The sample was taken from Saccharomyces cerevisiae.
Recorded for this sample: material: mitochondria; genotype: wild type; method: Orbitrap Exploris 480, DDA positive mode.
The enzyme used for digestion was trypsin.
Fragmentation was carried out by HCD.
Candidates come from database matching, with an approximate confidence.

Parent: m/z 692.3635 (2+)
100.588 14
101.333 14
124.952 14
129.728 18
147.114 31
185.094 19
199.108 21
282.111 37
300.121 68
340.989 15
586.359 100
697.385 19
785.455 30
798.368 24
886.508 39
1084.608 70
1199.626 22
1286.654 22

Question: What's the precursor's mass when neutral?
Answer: 1382.712 Da, where the mass equals 2 times (m/z − 1.00728).

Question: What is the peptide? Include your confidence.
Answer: PSDPTTAQPQTLK [high, 99%]

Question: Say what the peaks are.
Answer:
- 147.11: y1
- 185.09: b2
- 199.11: internal PT
- 282.11: b3-H2O
- 300.12: b3
- 586.36: y5
- 785.46: y7
- 798.37: b8
- 886.51: y8
- 1084.61: y10
- 1199.63: y11

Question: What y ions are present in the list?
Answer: y1, y5, y7, y8, y10 and y11.

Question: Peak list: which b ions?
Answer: b2, b3 and b8.

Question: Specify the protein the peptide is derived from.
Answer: Isocitrate dehydrogenase [NADP], mitochondrial (IDP1, P21954), residues 174 to 186.